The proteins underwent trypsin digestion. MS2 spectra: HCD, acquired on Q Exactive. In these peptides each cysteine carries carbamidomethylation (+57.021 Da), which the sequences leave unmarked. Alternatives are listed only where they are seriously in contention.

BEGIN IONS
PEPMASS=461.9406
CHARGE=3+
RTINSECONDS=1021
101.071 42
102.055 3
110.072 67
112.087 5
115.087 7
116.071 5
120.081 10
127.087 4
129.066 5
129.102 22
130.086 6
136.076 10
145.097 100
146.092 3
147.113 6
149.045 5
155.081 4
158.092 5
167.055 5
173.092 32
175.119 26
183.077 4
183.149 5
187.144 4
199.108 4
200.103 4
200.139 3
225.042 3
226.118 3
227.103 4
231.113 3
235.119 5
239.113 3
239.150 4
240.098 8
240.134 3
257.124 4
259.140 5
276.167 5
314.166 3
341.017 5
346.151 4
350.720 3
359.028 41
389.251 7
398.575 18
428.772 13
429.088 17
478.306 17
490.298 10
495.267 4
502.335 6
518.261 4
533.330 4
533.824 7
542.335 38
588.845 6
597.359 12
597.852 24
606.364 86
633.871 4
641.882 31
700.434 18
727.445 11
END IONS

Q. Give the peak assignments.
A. 101.071: Q immonium, 112.087: R-NH3 immonium, 145.097: a2, 155.081: b2-H2O, 158.092: y1-NH3, 173.092: b2, 175.119: y1, 200.103: int. AQ, 257.124: int. QQ, 259.140: y2-NH3, 276.167: y2, 350.720: y6^2+, 389.251: y3, 428.772: y7^2+, 478.306: y8^2+, 490.298: y4, 533.330: y9-H2O^2+, 533.824: y9-NH3^2+, 542.335: y9^2+, 597.359: y10-H2O^2+, 597.852: y10-NH3^2+, 606.364: y10^2+, 641.882: y11^2+, 700.434: y6

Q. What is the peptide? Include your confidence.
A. TAQQVRPITITR - high

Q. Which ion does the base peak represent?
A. At m/z 145.097 the ion is a2, which denotes the first 2 residues (TA), charge 1+, minus CO.

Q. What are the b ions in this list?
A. b2.

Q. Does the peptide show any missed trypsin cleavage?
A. Missed cleavages: none.